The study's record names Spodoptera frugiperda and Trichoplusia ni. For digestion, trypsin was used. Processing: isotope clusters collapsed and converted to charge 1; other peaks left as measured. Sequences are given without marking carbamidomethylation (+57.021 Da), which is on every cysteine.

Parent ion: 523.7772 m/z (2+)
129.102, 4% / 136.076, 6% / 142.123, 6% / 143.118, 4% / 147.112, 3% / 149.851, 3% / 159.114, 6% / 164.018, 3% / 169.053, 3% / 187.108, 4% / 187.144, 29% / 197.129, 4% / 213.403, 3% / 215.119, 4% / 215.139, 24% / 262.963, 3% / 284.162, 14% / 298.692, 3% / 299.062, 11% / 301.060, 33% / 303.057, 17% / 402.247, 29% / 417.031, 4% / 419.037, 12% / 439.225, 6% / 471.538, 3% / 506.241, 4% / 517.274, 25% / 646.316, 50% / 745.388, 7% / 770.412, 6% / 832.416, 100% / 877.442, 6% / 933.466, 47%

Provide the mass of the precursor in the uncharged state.
That works out to 1045.540 Da: (m/z − 1.00728) × 2.

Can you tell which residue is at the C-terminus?
Arginine [R].

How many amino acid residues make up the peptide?
Peptide length = 10 residues.

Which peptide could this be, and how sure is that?
ITSVEN[Deamidated]GGLR
ID confidence: confident, 99%

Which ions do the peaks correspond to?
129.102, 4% ? / 136.076, 6% ? / 142.123, 6% ? / 143.118, 4% ? / 147.112, 3% ? / 149.851, 3% ? / 159.114, 6% internal SV-CO / 164.018, 3% ? / 169.053, 3% ? / 187.108, 4% internal SV / 187.144, 29% a2+ / 197.129, 4% b2-H2O+ / 213.403, 3% ? / 215.119, 4% ? / 215.139, 24% b2+ / 262.963, 3% ? / 284.162, 14% b3-H2O+ / 298.692, 3% ? / 299.062, 11% ? / 301.060, 33% ? / 303.057, 17% ? / 402.247, 29% y4+ / 417.031, 4% ? / 419.037, 12% ? / 439.225, 6% ? / 471.538, 3% ? / 506.241, 4% ? / 517.274, 25% y5+ / 646.316, 50% y6+ / 745.388, 7% y7+ / 770.412, 6% ? / 832.416, 100% y8+ / 877.442, 6% ? / 933.466, 47% y9+

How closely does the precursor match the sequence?
Against the calculated m/z of 523.7775, the error is -0.5 ppm.

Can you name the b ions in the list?
b2.

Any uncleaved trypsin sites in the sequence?
Missed cleavages: none.